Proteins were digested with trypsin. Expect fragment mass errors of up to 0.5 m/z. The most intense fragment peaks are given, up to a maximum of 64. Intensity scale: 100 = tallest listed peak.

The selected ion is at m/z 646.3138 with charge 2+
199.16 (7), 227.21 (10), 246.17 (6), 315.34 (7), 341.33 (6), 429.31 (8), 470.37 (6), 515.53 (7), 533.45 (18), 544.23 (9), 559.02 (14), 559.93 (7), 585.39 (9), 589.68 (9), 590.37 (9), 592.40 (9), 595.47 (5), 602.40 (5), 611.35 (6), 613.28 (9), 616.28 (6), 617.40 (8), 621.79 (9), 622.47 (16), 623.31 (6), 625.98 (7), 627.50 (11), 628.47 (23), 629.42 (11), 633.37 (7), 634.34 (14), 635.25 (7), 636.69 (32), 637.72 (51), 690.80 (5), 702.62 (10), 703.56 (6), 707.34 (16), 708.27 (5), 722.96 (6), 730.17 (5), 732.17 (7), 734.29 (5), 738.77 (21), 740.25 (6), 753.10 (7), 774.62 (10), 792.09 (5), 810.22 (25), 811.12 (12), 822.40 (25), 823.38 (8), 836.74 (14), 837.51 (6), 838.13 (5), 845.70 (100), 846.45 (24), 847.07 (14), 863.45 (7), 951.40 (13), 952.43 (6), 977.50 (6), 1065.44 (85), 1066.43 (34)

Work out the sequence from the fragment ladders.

Precursor (2+) at m/z 646.3138: neutral mass 1290.613 Da.

Take water plus a proton (19.018) as the start and read the y series from the C-terminus:
y? 315.34: +296.32 = a gap, left open
y? 429.31: +113.97 = N
y? 544.23: +114.92 = D
y? 707.34: +163.11 = Y
y? 822.40: +115.06 = D
y? 951.40: +129.00 = E
y? 1065.44: +114.04 = N
Final y -> MH+: 226.18 = a gap that fits E + P, or L/I + L/I (order open)

b series, reading in from the N-terminus, initial value a proton (1.007):
b2 227.21: +226.20 = a gap that fits E + P, or L/I + L/I (order open)
b3 341.33: +114.12 = N
b4 470.37: +129.04 = E
b5 585.39: +115.02 = D
b7 863.45: +278.06 = a gap that fits D + Y, or F + M, or M + M(+15.99) (order open)
b8 977.50: +114.05 = N
Between the last b ion and the whole peptide (MH+ - H2O): 296.11 = a gap, left open

Combined: <gap 226.20>NEDYDN<gap 296.32>. These steps give only the mass of each gap.

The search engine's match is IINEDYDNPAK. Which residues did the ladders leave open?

226.20: II, 226.168 by calculation
296.32: PAK, 296.185 by calculation
Peptide mass: 1290.609 Da (calculated).

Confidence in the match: 99%
Assignments: 199.16 a2; 227.21 b2; 315.34 y3; 341.33 b3; 429.31 y4; 470.37 b4; 533.45 y9 2+; 544.23 y5; 585.39 b5; 589.68 y10 2+; 637.72 prec-H2O 2+; 707.34 y6; 708.27 y6 13C; 822.40 y7; 823.38 y7 13C; 863.45 b7; 951.40 y8; 952.43 y8 13C; 977.50 b8; 1065.44 y9; 1066.43 y9 13C